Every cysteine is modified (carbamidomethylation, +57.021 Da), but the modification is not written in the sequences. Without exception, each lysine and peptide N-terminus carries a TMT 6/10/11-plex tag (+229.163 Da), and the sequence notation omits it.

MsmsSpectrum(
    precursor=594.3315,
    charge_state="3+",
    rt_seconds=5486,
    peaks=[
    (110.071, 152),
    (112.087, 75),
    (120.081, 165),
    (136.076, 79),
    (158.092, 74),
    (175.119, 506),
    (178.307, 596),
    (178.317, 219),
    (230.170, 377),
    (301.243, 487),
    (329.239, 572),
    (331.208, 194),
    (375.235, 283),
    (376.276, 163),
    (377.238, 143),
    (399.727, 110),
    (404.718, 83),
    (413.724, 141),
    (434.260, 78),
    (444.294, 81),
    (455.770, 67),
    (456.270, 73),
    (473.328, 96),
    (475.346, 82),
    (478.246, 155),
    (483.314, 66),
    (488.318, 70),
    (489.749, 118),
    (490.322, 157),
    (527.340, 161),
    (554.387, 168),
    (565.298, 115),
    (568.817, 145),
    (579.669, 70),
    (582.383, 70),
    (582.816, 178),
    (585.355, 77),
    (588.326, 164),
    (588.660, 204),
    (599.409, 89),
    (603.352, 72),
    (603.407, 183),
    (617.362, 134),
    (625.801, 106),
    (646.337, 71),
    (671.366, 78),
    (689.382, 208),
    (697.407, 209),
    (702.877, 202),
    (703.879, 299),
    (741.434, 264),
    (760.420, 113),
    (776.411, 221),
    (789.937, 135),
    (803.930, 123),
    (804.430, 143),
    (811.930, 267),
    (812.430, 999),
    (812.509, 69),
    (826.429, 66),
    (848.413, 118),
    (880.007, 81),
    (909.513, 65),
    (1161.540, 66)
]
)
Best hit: FLIAGGGAPEIELSR, carrying a sodium ion in place of a proton (+21.982 Da) at an undetermined site, 0.40
Annotation: 175.119 is y1, 230.170 is whole tag, 375.235 is y3, 588.660 is precursor-NH3 3+, 702.877 is y14 2+, 603.407 is b3, 120.081 is imm(F), 588.326 is precursor-H2O 3+, 490.322 is b2, 377.238 is b1, 617.362 is y5, 848.413 is y7-NH3, 112.087 is imm(R-NH3), 158.092 is y1-NH3, 646.337 is y13 2+, 1161.540 is y12-NH3

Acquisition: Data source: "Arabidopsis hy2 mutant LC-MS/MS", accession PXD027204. The sample derives from Arabidopsis thaliana. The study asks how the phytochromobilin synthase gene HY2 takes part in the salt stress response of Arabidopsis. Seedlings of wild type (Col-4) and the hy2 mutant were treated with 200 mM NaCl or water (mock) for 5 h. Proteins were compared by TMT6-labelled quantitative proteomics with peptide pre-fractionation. Digestion enzyme: trypsin. Instrument = Orbitrap Fusion Lumos; fragmentation = HCD.